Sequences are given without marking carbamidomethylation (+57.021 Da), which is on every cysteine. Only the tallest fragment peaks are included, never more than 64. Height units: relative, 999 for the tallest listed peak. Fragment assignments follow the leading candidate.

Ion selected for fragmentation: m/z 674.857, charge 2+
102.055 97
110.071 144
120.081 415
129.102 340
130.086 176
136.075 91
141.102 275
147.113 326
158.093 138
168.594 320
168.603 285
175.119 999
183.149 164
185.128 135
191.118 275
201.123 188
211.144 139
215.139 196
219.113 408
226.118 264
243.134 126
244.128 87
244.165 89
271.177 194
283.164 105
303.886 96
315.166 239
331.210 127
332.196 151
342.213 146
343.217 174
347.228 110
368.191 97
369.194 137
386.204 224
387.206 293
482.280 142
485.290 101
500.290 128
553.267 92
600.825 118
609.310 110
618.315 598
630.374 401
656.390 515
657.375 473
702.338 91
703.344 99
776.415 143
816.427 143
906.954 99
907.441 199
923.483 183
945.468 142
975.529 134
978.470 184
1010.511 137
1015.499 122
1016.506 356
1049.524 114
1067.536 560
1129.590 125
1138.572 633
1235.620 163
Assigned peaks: 147.11 y1 +K, 347.23 y3 +SL, 776.42 y7, 923.48 y8 +F, 1010.51 y9 +S, 1067.54 y10 +G, 1138.57 y11 +A, 1235.62 y12 +P, 618.32 y12++, 211.14 b2 +IP, 129.10 y1-H2O, 130.09 y1-NH3, 1049.52 y10-H2O, 609.31 y12-H2O++, 183.15 a2, 226.12 internal PAG, 315.17 internal SNL, 120.08 immonium F
ID: IPAGSFSNLDSLK
Match confidence: near certain, 99%
Other contenders: none
Elemental formula: C60H97N15O20; Calculated monoisotopic mass: 1347.7034 Da; Explained intensity: 34%; Bonds covered: 8 of 12; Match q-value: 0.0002; Neutral mass: 1347.699 Da

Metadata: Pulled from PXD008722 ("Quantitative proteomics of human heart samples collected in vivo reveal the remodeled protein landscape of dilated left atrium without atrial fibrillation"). This sample is of Homo sapiens origin. Proteins were subjected to digestion with trypsin. Mass spectrometer Q Exactive, fragmentation HCD.